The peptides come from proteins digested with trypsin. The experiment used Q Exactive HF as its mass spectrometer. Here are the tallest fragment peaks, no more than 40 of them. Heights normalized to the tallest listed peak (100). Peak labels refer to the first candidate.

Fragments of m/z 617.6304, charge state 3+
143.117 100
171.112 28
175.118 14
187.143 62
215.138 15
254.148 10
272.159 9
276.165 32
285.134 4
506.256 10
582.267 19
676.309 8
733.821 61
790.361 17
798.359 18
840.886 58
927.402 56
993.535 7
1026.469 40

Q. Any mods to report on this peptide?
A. Yes, the following: deamidation on N5.

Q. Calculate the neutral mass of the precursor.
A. A neutral mass of 1849.869 Da follows from (m/z − 1.00728) × 3.

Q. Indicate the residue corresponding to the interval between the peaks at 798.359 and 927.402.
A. Gap 129.043: glutamate (E), residue mass 129.043.

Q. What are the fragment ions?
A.
143.117 → a2
171.112 → b2
175.118 → y1
187.143 → int. IT-CO
215.138 → int. IT
254.148 → b3-H2O
272.159 → b3
276.165 → y2
506.256 → y4
582.267 → y9++
676.309 → y11++
733.821 → y12++
790.361 → y13++
798.359 → y6
840.886 → y14++
927.402 → y7
1026.469 → y8

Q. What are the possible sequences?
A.
* GITIN[+0.9840]TSHVEYETETR	0.98

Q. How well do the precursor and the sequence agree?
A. Referenced to the computed m/z of 617.6304, the error is 0.0 ppm.

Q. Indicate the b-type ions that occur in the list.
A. b2 and b3.

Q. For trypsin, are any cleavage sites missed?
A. Missed cleavages: none.

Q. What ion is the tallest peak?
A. m/z 143.117 is due to a2, that is, the first 2 residues (GI), charge 1+, minus CO.